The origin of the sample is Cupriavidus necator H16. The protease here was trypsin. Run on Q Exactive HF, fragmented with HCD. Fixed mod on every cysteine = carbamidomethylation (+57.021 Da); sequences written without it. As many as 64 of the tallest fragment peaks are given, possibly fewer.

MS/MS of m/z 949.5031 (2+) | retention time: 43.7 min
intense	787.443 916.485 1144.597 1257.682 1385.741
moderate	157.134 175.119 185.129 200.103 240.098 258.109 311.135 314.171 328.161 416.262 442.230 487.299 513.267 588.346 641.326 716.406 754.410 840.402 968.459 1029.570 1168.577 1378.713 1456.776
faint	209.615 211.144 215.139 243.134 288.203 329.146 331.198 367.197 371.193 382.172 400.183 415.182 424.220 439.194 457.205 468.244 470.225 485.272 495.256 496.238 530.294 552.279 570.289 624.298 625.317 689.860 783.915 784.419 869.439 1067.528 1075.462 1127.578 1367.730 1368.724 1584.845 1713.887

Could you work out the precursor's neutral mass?
(m/z − 1.00728) × 2 = 1896.992 Da.

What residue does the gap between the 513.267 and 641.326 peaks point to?
The match is glutamine (Q): gap 128.059, residue mass 128.059.

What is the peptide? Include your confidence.
AIEQAQIDLEAQTAQLR
How sure: almost certain

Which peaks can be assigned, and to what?
175.119 = y1, 288.203 = y2, 416.262 = y3, 487.299 = y4, 588.346 = y5, 716.406 = y6, 787.443 = y7, 916.485 = y8, 1029.570 = y9, 1144.597 = y10, 1257.682 = y11, 1385.741 = y12, 1456.776 = y13, 1584.845 = y14, 1713.887 = y15, 185.129 = b2, 314.171 = b3, 442.230 = b4, 513.267 = b5, 641.326 = b6, 754.410 = b7, 869.439 = b8, 1127.578 = y10-NH3, 1367.730 = y12-H2O, 1368.724 = y12-NH3, 783.915 = y14-H2O++, 424.220 = b4-H2O, 495.256 = b5-H2O, 496.238 = b5-NH3, 624.298 = b6-NH3, 157.134 = a2, 485.272 = a5, 200.103 = int. QA, 215.139 = int. IE-CO, 240.098 = int. EQ-H2O, 243.134 = int. IE, 258.109 = int. EQ, 311.135 = int. EQA-H2O, 328.161 = int. QAQ, 329.146 = int. EQA, 371.193 = int. IEQ, 457.205 = int. EQAQ, 784.419 = y14-H2O++ M+1